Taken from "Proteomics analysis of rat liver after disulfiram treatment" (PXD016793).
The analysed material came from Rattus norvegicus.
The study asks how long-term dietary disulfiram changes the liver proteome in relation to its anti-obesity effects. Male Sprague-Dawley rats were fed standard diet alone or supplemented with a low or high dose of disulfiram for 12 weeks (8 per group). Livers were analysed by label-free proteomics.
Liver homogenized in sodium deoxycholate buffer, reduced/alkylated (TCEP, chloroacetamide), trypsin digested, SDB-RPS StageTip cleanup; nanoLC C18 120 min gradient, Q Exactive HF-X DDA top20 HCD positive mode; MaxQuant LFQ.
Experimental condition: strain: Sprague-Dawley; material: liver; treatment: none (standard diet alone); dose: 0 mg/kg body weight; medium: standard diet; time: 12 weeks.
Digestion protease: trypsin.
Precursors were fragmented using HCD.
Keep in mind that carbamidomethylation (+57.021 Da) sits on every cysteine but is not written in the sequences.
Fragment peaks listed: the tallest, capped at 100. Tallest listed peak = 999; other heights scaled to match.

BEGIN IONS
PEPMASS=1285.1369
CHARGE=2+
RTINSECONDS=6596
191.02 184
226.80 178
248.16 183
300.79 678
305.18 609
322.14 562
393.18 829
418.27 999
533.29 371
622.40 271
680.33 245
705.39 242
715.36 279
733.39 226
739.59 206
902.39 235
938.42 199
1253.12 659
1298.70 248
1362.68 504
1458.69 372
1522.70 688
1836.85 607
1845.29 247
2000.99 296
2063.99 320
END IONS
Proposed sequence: SAYALGGLGSGICPNKETLM(ox)DLGTK
Probability: 0.90
Lower-ranked matches: none in contention
Modified residues: oxidation on M20 | Molecular formula: C109H181N29O38S2 | Error: +1.1 ppm | Matched intensity: 64% | Cleavages seen: 11 of 24 | Protein match: Carbamoyl-phosphate synthase [ammonia], mitochondrial (Cps1, P07756) | Protein positions: 588-612 | Residues whose order the peaks leave open: S1-Y3, G6-L8, G9-I12, P14-L19, T24-K25
Ions assigned:
  248.16 y2
  305.18 y3
  322.14 b3
  393.18 b4
  418.27 y4
  533.29 y5
  680.33 y6
  705.39 a8
  733.39 b8
  1298.70 y12-CH4SO
  1362.68 y12
  1522.70 y13
  1836.85 y17
  2063.99 y20